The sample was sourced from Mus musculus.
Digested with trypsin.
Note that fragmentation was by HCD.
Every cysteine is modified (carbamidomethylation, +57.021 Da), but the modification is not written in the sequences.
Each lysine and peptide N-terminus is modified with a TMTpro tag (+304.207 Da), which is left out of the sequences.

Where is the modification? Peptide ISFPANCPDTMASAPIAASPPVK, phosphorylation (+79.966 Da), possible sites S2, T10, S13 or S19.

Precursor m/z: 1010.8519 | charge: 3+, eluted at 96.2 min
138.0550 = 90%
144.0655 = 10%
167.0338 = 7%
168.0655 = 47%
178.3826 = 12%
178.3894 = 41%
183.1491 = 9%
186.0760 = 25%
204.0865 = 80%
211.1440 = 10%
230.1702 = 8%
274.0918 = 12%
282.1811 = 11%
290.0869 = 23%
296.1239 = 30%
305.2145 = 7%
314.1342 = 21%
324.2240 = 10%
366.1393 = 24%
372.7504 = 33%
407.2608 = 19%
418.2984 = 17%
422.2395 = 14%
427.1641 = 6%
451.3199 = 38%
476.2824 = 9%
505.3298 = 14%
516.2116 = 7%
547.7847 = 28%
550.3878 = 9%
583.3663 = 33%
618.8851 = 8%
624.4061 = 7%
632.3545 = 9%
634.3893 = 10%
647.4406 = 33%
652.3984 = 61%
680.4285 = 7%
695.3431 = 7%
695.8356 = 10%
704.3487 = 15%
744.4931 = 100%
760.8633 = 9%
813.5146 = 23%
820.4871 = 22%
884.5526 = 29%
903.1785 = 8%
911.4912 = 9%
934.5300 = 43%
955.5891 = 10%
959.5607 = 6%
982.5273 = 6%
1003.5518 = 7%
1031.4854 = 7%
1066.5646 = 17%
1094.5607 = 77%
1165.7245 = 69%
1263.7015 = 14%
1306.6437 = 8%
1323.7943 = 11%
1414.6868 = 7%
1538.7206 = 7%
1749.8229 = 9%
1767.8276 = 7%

The ion evidence from y9++ at 632.3545, y9+ at 1263.7015 and b14+ at 1767.8276 matches a modified S19 and not a modification on S13. A fit to y9++ at 632.3545, y9+ at 1263.7015 and b14+ at 1767.8276 is obtained with S19 and not with T10. The observation of b3+ at 652.3984, b6+ at 934.5300 and b7+ at 1094.5607 is consistent with S19 and inconsistent with S2. The modification lies on S19, hence ISFPANCPDTMASAPIAAS(+79.97)PPVK.

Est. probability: 0.99
Marked peaks: 183.15 = internal PI-CO; 211.14 = internal PI; 282.18 = internal API; 296.12 = internal PDT-H2O; 305.21 = cleaved tag; 314.13 = internal PDT; 324.22 = y3++; 372.75 = y4++; 407.26 = y5-H3PO4++; 418.30 = b1+; 451.32 = y1+; 505.33 = b2+; 516.21 = internal PDTMA; 550.39 = y2+; 583.37 = y9-H3PO4++; 618.89 = y10-H3PO4++; 624.41 = a3+; 632.35 = y9++; 634.39 = b3-H2O+; 647.44 = y3+; 652.40 = b3+; 744.49 = y4+; 813.51 = y5-H3PO4+; 820.49 = b5+; 884.55 = y6-H3PO4+; 911.49 = y5+; 934.53 = b6+; 955.59 = y7-H3PO4+; 982.53 = y6+; 1066.56 = a7+; 1094.56 = b7+; 1165.72 = y9-H3PO4+; 1263.70 = y9+; 1306.64 = b9+; 1323.79 = y11-H3PO4+; 1538.72 = b11+; 1749.82 = b14-H2O+; 1767.83 = b14+